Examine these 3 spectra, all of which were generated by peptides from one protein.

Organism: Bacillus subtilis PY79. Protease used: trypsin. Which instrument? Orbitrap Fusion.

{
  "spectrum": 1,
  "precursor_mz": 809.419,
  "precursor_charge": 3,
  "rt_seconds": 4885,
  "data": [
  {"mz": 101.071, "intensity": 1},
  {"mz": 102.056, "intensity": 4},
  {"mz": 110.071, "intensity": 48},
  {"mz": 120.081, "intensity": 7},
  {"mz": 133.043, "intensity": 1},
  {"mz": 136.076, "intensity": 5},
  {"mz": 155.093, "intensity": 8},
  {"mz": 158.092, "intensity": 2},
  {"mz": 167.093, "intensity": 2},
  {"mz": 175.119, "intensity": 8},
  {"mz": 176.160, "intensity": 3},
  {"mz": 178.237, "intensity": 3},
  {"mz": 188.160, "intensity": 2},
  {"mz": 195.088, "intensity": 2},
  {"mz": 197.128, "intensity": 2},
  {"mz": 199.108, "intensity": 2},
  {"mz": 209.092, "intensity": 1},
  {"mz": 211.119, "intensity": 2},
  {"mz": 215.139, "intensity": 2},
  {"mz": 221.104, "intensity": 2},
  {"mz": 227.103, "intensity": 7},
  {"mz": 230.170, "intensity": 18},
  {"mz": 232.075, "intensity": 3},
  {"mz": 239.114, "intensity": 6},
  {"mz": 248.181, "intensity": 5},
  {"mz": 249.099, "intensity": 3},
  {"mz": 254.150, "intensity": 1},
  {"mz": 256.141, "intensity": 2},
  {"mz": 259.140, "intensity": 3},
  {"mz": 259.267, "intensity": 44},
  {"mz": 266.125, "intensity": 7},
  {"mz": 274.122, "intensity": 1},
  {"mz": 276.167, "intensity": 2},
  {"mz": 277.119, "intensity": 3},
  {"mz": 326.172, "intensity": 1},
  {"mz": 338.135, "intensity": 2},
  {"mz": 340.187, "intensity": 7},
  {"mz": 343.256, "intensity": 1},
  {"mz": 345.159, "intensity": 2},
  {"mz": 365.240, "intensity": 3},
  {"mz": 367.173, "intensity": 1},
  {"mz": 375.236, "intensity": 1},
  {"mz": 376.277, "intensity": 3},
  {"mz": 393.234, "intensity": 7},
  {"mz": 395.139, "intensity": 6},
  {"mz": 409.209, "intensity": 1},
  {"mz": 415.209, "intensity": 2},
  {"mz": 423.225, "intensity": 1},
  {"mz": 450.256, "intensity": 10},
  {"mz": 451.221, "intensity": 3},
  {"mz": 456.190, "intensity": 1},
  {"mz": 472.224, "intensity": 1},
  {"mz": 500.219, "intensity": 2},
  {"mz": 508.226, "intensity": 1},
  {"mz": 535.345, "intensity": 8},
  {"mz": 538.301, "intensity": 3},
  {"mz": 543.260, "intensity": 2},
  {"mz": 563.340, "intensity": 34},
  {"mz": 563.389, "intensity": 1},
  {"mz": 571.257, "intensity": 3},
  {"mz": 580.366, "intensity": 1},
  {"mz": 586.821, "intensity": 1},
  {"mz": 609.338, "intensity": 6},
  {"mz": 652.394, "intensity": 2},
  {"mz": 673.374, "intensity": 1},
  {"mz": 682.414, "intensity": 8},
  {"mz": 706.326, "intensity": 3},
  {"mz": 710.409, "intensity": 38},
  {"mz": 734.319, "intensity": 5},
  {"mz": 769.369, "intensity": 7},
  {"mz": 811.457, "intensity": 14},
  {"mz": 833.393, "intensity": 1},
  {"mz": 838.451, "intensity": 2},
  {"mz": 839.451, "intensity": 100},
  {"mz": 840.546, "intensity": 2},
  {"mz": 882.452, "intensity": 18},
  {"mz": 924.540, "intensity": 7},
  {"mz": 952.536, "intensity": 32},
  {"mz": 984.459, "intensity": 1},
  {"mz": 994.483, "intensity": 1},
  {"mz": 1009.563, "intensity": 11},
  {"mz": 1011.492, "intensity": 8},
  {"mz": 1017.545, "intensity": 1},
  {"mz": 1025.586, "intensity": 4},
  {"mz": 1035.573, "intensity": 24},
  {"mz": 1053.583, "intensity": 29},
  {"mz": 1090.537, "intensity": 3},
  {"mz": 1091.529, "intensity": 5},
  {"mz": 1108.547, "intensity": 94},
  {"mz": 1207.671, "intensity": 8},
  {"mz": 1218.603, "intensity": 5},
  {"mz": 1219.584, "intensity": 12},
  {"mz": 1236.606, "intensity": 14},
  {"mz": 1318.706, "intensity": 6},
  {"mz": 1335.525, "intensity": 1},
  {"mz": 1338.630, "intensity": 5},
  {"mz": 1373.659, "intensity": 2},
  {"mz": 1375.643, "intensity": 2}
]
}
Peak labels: 101.071 immonium Q | 102.056 immonium E | 110.071 immonium H | 120.081 immonium F | 133.043 immonium C(cam) | 136.076 immonium Y | 158.092 y_1-NH3 | 175.119 y_1 | 197.128 int IT-H2O | 199.108 int PE-CO | 209.092 int PE-H2O | 211.119 int TH-CO | 215.139 int IT | 221.104 int TH-H2O | 227.103 int PE | 230.170 whole tag | 232.075 int C[+57.0215]A | 239.114 int TH | 259.140 y_2-NH3 | 266.125 int HQ | 274.122 int LC[+57.0215] | 276.167 y_2 | 277.119 int FE | 340.187 int PEL | 345.159 int LC[+57.0215]A | 365.240 a_1 | 367.173 int THQ | 375.236 y_3 | 393.234 b_1 | 395.139 int C[+57.0215]AY | 450.256 b_2 | 500.219 int PELC[+57.0215] | 508.226 int LC[+57.0215]AY | 535.345 a_3 | 538.301 y_4 | 563.340 b_3 | 571.257 int PELC[+57.0215]A | 586.821 b_8-H2O 2+ | 609.338 y_5 | 682.414 a_4 | 710.409 b_4 | 734.319 int PELC[+57.0215]AY | 769.369 y_6 | 811.457 a_5 | 839.451 b_5 | 882.452 y_7 | 924.540 a_6 | 952.536 b_6 | 1011.492 y_8 | 1025.586 a_7 | 1035.573 b_7-H2O | 1053.583 b_7 | 1090.537 y_9-H2O | 1091.529 y_9-NH3 | 1108.547 y_9 | 1218.603 y_10-H2O | 1219.584 y_10-NH3 | 1236.606 y_10 | 1318.706 b_9 | 1373.659 y_11
ID: [+229.1629]-YGLFEITHQPELC[+57.0215]AYVTR
Estimated confidence: almost certain, 99%

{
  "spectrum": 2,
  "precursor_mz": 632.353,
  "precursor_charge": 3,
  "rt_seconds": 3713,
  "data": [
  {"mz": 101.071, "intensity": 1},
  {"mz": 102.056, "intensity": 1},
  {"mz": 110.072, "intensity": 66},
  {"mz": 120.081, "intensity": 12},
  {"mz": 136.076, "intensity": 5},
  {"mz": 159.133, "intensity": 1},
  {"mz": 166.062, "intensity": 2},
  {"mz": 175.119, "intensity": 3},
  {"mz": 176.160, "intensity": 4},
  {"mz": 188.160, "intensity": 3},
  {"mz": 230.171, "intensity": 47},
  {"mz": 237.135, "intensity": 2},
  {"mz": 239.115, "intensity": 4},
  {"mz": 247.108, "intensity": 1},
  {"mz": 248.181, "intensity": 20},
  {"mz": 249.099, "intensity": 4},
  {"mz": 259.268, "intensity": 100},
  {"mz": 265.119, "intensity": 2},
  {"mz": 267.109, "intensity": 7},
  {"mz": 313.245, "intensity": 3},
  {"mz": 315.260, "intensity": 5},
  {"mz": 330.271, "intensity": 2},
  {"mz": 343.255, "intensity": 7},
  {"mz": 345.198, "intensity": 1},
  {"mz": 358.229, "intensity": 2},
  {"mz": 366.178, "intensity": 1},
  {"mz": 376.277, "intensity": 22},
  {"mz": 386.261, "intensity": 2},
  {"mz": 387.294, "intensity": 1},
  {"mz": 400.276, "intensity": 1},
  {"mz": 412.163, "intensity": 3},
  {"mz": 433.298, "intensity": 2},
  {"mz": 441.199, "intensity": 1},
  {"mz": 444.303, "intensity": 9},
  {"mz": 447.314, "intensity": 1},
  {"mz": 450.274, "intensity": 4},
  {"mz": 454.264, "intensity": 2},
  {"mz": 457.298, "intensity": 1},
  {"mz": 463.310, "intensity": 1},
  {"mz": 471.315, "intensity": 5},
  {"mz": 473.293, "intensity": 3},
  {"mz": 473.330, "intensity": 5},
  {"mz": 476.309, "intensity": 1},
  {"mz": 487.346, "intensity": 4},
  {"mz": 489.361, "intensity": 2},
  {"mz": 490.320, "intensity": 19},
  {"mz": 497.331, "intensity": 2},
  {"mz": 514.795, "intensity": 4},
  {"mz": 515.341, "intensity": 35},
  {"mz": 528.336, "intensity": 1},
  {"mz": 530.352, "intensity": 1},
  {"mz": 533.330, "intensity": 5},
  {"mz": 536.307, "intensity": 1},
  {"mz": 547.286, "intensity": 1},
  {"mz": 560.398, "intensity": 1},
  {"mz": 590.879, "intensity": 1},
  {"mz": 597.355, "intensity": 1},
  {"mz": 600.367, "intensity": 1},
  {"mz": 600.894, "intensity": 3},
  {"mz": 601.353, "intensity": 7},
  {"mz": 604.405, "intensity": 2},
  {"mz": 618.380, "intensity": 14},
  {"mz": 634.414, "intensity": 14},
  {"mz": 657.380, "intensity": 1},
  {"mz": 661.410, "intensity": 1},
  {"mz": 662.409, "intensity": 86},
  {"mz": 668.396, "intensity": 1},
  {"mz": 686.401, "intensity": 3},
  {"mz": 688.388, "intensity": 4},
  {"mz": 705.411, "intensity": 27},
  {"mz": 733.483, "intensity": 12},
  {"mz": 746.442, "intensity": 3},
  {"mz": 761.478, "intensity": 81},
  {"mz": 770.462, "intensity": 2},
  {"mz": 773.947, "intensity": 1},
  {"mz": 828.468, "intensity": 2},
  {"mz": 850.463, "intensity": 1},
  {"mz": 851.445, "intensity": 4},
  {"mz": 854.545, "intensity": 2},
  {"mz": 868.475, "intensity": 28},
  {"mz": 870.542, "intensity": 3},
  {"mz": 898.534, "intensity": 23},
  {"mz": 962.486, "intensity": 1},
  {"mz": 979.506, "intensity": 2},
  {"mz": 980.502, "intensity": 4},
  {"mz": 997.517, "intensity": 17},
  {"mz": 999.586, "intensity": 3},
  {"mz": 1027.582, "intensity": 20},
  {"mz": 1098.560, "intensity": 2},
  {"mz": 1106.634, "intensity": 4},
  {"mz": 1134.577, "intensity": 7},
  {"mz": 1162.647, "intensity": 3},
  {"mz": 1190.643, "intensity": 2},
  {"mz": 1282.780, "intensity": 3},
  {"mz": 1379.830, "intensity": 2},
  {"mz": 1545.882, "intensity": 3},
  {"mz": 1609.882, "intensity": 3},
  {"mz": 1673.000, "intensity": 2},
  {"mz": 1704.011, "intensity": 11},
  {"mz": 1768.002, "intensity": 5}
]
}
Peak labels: 101.071 immonium Q | 102.056 immonium E | 110.072 immonium H | 120.081 immonium F | 136.076 immonium Y | 230.171 whole tag | 237.135 int VH | 239.115 int HE-CO | 249.099 int HE-H2O | 267.109 int HE | 315.260 a_1 | 343.255 b_1 | 366.178 int VHE | 376.277 y_1 | 444.303 b_2 | 473.293 y_2-NH3 | 487.346 a_3 | 490.320 y_2 | 497.331 b_3-H2O | 515.341 b_3 | 600.367 y_3-H2O | 601.353 y_3-NH3 | 618.380 y_3 | 634.414 a_4 | 662.409 b_4 | 688.388 y_4-NH3 | 705.411 y_4 | 733.483 a_5 | 761.478 b_5 | 850.463 y_5-H2O | 851.445 y_5-NH3 | 868.475 y_5 | 870.542 a_6 | 898.534 b_6 | 979.506 y_6-H2O | 997.517 y_6 | 999.586 a_7 | 1027.582 b_7 | 1134.577 y_7 | 1162.647 a_8 | 1190.643 b_8
ID: [+229.1629]-LTAFVHEYSQNK[+229.1629]
Estimated confidence: almost certain, 99%

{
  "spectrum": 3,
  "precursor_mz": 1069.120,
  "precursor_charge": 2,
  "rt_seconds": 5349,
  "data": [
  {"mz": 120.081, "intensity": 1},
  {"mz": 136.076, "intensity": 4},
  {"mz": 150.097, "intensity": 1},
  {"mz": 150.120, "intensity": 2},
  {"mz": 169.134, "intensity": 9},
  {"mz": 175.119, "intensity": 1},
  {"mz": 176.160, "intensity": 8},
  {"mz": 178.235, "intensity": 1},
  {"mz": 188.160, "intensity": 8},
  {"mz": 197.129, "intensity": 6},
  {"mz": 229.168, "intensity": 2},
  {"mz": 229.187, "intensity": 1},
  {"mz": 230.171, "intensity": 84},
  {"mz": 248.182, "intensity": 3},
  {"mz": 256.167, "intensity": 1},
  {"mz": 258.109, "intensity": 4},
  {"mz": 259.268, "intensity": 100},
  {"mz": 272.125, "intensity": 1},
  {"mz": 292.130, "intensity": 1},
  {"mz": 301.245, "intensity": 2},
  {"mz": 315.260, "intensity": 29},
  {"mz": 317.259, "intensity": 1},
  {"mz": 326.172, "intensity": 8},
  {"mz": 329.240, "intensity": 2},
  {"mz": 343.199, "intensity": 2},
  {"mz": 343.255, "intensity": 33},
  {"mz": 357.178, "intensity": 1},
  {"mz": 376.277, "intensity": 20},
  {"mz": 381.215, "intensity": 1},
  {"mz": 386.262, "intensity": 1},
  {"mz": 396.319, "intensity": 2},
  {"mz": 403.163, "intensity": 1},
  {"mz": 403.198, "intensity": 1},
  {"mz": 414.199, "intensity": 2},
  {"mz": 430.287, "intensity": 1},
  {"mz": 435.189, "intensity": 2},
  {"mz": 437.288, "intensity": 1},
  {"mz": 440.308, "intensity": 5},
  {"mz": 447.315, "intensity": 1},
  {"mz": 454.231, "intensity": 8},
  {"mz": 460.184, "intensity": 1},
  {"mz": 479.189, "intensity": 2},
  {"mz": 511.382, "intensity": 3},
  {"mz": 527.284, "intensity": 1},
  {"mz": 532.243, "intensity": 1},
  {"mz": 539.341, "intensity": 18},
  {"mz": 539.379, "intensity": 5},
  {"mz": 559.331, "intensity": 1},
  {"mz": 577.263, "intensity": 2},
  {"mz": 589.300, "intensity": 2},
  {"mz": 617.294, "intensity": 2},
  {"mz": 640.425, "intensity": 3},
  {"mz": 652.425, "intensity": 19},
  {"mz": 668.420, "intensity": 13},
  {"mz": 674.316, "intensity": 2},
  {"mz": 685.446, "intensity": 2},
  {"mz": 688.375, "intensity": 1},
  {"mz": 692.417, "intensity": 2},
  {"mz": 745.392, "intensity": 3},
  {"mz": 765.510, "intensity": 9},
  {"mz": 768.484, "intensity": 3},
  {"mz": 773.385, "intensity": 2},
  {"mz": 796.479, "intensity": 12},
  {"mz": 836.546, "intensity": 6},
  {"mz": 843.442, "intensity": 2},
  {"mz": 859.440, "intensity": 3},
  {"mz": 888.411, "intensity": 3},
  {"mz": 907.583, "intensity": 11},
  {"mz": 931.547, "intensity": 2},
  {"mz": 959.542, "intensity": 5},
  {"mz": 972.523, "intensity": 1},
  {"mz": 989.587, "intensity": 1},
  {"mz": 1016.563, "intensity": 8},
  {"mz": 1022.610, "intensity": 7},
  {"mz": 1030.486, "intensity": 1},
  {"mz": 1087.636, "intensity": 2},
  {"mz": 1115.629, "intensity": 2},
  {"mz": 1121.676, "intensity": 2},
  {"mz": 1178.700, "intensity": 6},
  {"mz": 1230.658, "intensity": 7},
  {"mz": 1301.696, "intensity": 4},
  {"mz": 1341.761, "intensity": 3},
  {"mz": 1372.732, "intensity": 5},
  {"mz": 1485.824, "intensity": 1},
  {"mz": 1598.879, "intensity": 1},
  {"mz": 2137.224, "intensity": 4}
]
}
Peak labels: 136.076 immonium Y | 169.134 int PV-CO | 197.129 int PV | 230.171 whole tag | 256.167 int AAI | 258.109 int EQ | 272.125 int GVD | 292.130 int QY | 315.260 a_1 | 326.172 int PVE | 343.255 b_1 | 357.178 int VEQ | 376.277 y_1 | 435.189 int YGVD | 440.308 b_2 | 454.231 int PVEQ | 511.382 a_3 | 539.341 y_2 | 539.379 b_3 | 617.294 int PVEQY | 640.425 a_4 | 652.425 y_3 | 668.420 b_4 | 674.316 int PVEQYG | 765.510 y_4 | 768.484 a_5 | 796.479 b_5 | 836.546 y_5 | 907.583 y_6 | 931.547 a_6 | 959.542 b_6 | 1016.563 b_7 | 1022.610 y_7 | 1087.636 a_8 | 1115.629 b_8 | 1121.676 y_8 | 1178.700 y_9 | 1230.658 b_9 | 1301.696 b_10 | 1341.761 y_10 | 1372.732 b_11 | 1485.824 b_12 | 2137.224 prec
ID: [+229.1629]-LPVEQYGVDAAILYK[+229.1629]
Estimated confidence: almost certain, 99%

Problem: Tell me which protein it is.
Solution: Uroporphyrinogen decarboxylase (hemE, P32395).

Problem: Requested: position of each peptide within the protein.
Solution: YGLFEITHQPELCAYVTR (45-62), LPVEQYGVDAAILYK (63-77), LTAFVHEYSQNK (336-347).

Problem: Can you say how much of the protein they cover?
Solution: 45 of 353 residues (13%).